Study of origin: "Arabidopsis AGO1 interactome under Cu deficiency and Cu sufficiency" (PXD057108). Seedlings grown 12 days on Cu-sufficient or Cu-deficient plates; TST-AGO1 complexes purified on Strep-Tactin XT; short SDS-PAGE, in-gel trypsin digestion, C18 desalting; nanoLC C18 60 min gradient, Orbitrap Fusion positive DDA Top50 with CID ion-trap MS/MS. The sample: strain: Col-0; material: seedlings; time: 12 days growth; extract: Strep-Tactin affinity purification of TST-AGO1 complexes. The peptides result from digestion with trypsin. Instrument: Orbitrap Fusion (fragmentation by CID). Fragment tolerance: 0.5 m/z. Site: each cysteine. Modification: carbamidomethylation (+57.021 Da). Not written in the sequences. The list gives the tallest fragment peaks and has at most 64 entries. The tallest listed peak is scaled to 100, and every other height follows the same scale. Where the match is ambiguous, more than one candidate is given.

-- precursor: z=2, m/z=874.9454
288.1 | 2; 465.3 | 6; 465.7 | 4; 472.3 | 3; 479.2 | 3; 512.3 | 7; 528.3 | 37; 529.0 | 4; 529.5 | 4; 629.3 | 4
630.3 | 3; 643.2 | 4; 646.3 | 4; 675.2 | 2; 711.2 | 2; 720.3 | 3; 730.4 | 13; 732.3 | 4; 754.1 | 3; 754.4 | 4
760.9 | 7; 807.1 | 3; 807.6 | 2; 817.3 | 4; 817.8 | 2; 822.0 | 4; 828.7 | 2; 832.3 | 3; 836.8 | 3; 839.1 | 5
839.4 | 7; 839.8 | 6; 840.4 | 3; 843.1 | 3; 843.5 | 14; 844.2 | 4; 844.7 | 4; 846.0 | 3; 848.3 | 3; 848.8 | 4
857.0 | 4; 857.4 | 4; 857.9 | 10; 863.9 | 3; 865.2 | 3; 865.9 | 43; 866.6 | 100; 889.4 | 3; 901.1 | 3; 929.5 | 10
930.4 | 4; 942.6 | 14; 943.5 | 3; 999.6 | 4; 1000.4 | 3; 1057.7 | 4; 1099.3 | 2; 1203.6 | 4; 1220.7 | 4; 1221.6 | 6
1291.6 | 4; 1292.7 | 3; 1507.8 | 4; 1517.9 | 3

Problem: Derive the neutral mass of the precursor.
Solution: Applying (m/z − 1.00728) × 2 yields 1747.876 Da.

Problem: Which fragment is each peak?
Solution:
| m/z | ion |
|---|---|
| 865.9 | parent-18(2+) |
| 528.3 | y4 |
| 942.6 | y8 |
| 843.5 | y7 |
| 730.4 | y6 |
| 512.3 | b5-17 |
| 1221.6 | b11 |
| 1057.7 | y9 |
| 1220.7 | y10 |
| 754.4 | y13(2+) |
| 1507.8 | y13 |
| 943.5 | y8 M+1 |
| 889.4 | b8-17 |

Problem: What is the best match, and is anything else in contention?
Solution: QISEAYDVLSDPQKR
Assignment confidence: 99%

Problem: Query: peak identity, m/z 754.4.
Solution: Ion y13(2+) is the peak at m/z 754.4: the last 13 residues (SEAYDVLSDPQKR), charge 2+.

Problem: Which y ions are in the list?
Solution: y4, y6, y7, y8, y9, y10 and y13.